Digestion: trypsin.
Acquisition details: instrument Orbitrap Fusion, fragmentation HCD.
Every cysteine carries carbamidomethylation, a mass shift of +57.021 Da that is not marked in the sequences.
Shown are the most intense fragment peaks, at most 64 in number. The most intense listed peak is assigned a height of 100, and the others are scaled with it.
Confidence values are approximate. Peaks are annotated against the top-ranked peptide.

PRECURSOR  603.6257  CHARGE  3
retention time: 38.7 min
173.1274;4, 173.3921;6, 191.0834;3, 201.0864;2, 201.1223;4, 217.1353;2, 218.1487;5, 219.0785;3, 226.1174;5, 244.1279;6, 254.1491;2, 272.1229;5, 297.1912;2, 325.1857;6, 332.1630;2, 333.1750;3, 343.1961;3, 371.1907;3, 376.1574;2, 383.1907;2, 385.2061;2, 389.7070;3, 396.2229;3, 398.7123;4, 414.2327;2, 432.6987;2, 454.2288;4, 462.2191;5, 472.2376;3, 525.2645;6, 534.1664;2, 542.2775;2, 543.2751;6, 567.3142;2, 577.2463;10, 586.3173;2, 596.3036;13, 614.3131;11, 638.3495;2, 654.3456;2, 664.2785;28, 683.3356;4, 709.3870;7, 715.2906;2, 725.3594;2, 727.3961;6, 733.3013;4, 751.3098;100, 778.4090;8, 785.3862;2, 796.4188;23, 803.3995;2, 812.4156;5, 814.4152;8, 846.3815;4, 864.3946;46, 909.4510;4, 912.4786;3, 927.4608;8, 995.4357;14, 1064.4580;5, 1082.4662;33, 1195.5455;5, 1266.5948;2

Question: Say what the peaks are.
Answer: 191.0834 = SM-CO internal, 201.0864 = AE internal, 201.1223 = y2-NH3, 218.1487 = y2, 219.0785 = SM internal, 226.1174 = b3-H2O, 244.1279 = b3, 272.1229 = AEA internal, 325.1857 = b4-H2O, 332.1630 = ISM internal, 333.1750 = y3, 343.1961 = b4, 371.1907 = VAEA internal, 376.1574 = y7++, 385.2061 = AEAI internal, 396.2229 = b5-H2O, 414.2327 = b5, 432.6987 = y8++, 462.2191 = y4, 525.2645 = b6-H2O, 543.2751 = b6, 577.2463 = y5, 586.3173 = a7, 596.3036 = b7-H2O, 614.3131 = b7, 664.2785 = y6, 709.3870 = b8-H2O, 727.3961 = b8, 733.3013 = y7-H2O, 751.3098 = y7, 796.4188 = b9-H2O, 846.3815 = y8-H2O, 864.3946 = y8, 927.4608 = b10-H2O, 995.4357 = y9, 1064.4580 = y10-H2O, 1082.4662 = y10, 1195.5455 = y11, 1266.5948 = y12

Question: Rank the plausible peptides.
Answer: AATVAEAISMLSSDEDAK
Confidence: confident, 99%
Other candidates: none found

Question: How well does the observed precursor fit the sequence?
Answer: By calculation the m/z is 603.6243, which means an error of +2.4 ppm.

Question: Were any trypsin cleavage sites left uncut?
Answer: There are none.